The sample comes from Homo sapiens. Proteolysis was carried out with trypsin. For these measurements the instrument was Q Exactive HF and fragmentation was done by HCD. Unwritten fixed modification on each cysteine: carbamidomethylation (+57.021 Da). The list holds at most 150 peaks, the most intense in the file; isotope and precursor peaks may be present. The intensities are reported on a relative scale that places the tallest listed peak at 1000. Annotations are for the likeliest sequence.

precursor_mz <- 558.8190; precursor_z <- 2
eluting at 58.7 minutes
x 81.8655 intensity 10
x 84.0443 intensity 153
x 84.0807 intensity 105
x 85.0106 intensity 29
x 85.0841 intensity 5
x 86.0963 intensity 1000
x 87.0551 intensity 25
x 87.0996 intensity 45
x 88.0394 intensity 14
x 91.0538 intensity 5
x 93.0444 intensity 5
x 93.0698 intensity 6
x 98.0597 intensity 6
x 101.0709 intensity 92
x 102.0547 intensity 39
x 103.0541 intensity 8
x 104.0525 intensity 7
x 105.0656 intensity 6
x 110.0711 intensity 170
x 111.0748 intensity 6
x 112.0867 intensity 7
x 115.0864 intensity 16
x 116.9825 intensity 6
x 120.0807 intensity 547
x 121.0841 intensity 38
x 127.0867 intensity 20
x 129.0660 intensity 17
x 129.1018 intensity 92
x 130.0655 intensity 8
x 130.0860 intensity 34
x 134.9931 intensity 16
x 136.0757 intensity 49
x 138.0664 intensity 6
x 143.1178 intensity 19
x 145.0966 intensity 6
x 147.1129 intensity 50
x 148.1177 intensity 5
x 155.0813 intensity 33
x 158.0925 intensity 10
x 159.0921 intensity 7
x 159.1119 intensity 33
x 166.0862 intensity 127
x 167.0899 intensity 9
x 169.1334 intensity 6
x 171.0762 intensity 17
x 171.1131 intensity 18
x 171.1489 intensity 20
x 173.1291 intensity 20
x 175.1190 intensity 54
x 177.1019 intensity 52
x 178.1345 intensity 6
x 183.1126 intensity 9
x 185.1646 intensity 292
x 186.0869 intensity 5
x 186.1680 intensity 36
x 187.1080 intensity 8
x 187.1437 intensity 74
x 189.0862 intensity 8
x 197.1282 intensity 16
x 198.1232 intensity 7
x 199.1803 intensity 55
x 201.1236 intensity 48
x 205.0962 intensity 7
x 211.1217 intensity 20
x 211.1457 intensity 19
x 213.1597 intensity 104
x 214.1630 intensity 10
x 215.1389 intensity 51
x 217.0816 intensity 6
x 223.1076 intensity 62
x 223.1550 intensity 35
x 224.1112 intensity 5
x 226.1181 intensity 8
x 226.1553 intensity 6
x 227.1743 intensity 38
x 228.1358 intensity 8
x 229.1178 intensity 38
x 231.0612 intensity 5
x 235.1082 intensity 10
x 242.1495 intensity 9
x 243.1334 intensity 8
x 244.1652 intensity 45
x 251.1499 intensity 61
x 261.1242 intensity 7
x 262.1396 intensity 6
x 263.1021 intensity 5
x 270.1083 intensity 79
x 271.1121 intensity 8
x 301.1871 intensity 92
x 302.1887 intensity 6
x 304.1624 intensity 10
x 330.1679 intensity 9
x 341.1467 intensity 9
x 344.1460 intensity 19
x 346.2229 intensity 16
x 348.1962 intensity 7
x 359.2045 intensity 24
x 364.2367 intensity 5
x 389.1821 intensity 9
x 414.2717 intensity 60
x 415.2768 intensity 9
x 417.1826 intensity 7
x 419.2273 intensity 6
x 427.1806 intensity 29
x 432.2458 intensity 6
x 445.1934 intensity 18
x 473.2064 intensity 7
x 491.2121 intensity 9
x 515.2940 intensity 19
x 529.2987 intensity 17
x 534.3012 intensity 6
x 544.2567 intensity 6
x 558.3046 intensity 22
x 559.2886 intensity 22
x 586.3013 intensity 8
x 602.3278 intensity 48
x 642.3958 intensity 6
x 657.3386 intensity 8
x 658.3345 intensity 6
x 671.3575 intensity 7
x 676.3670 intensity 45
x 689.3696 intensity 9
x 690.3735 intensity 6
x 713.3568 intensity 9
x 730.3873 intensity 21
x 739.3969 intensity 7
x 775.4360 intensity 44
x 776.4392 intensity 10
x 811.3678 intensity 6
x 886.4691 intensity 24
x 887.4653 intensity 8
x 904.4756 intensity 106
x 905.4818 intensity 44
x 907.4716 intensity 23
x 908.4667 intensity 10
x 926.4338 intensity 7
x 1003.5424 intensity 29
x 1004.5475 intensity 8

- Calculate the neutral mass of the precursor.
  (m/z − 1.00728) × 2 = 1115.623 Da.

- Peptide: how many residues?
  10 residues long.

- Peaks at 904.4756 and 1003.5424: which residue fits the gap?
  The separation is 99.0668, consistent with valine (V) at residue mass 99.0684.

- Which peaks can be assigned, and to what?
  147.1129	y_1
244.1652	y_2
301.1871	y_3
414.2717	y_4
529.2987	y_5
676.3670	y_6
775.4360	y_7
904.4756	y_8
1003.5424	y_9
213.1597	b_2
129.1018	y_1-H2O
130.0860	y_1-NH3
226.1553	y_2-H2O
886.4691	y_8-H2O
185.1646	a_2
127.0867	internal GP-CO
143.1178	internal IG-CO
155.0813	internal GP
171.1131	internal IG
201.1236	internal VE-CO
229.1178	internal VE
235.1082	internal FD-CO
263.1021	internal FD
491.2121	internal EVFD
84.0443	imm E-H2O
84.0807	imm K-NH3
86.0963	imm L/I
88.0394	imm D
102.0547	imm E
120.0807	imm F
85.0841	imm K-NH3+i
87.0996	imm L/I+i
121.0841	imm F+i
148.1177	y_1+i
186.1680	a_2+i
214.1630	b_2+i
302.1887	y_3+i
415.2768	y_4+i
776.4392	y_7+i
887.4653	y_8-H2O+i
905.4818	y_8+i
1004.5475	y_9+i

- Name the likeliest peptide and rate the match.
  1. IVEVFDIGPK | firm

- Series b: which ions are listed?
  b2.

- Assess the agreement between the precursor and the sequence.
  Theoretical m/z = 558.8186, thus error = +0.7 ppm.

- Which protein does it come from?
  Collagen alpha-1(XII) chain (COL12A1, Q99715), residues 1225 to 1234.